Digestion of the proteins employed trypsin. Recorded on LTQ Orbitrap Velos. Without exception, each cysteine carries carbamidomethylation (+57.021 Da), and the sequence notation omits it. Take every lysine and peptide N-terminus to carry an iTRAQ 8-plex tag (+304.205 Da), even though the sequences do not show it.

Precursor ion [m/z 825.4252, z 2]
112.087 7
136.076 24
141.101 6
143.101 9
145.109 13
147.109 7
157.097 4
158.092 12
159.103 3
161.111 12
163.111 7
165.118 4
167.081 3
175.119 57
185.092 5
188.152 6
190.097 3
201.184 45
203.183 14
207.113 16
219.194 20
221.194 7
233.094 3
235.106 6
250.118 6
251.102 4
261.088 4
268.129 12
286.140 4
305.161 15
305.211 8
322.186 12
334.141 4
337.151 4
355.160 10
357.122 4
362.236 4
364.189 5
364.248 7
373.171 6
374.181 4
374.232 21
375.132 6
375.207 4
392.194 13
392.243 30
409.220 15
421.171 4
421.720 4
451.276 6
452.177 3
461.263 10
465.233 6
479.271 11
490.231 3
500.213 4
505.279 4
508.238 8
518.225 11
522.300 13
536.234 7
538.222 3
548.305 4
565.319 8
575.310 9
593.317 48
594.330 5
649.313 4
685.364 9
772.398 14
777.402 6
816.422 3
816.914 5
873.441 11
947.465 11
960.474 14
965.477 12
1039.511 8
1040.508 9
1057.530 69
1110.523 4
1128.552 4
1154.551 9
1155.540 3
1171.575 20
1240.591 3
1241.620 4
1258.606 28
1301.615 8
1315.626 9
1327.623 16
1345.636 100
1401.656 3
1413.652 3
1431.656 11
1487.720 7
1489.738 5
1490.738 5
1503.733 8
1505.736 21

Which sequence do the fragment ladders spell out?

The precursor at m/z 825.4252 with charge 2+ has a neutral mass of 1648.836 Da.

The y series is read from the C-terminus and starts from water plus a proton (19.018):
y1 175.119: +156.101 = R
y2 322.186: +147.067 = F
y3 409.220: +87.034 = S
y4 522.300: +113.080 = L/I
y5 685.364: +163.064 = Y
y6 772.398: +87.034 = S
y7 873.441: +101.043 = T
y8 960.474: +87.033 = S
y9 1057.530: +97.056 = P
y10 1171.575: +114.045 = N
y11 1258.606: +87.031 = S
From the last y ion to the intact peptide (MH+): 391.24 = S with the terminal +304.21

Here is the b series, read from the N-terminus and starting from a proton (1.007):
b1 392.243: +391.236 = S with the terminal +304.21
b2 479.271: +87.028 = S
b3 593.317: +114.046 = N
b5 777.402: +184.085 = a gap that could be P + S
b7 965.477: +188.075 = a gap that could be G + M, or S + T
b8 1128.552: +163.075 = Y
b9 1241.620: +113.068 = L/I
From the last b ion up to MH+ less water: 390.21 = an unassigned stretch

The matching sequence is SSNPSTSYISFR, which has a calculated mass of 1648.836 Da. Note that the steps do not separate L from I.

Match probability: 0.99
Peak identities:
m/z 1057.530: y9
m/z 175.119: y1
m/z 593.317: b3
m/z 392.243: b1
m/z 1258.606: y11
m/z 136.076: immonium Y
m/z 1171.575: y10
m/z 207.113: internal-SF-CO
m/z 305.161: y2-NH3
m/z 409.220: y3
m/z 960.474: y8
m/z 772.398: y6
m/z 392.194: y3-NH3
m/z 522.300: y4
m/z 158.092: y1-NH3
m/z 268.129: internal-PST-H2O
m/z 965.477: b7
m/z 322.186: y2
m/z 479.271: b2
m/z 873.441: y7
m/z 947.465: b7-H2O
m/z 461.263: b2-H2O
m/z 685.364: y5
m/z 575.310: b3-H2O
m/z 1040.508: y9-NH3
m/z 1154.551: y10-NH3
m/z 305.211: tag ion
m/z 1039.511: y9-H2O
m/z 565.319: a3
m/z 536.234: internal-PSTSY
m/z 112.087: immonium R-NH3
m/z 364.248: a1
m/z 235.106: internal-SF
m/z 465.233: internal-TSYI
m/z 451.276: a2
m/z 373.171: internal-PSTS
m/z 777.402: b5
m/z 185.092: internal-PS
m/z 816.914: p-NH3^2
m/z 1110.523: b8-H2O
m/z 1128.552: b8
m/z 649.313: internal-PSTSYI
m/z 286.140: internal-PST
m/z 251.102: internal-SY
m/z 505.279: y4-NH3
m/z 157.097: internal-PS-CO
m/z 1241.620: b9
m/z 816.422: p-H2O^2
m/z 1240.591: y11-H2O
m/z 167.081: internal-PS-H2O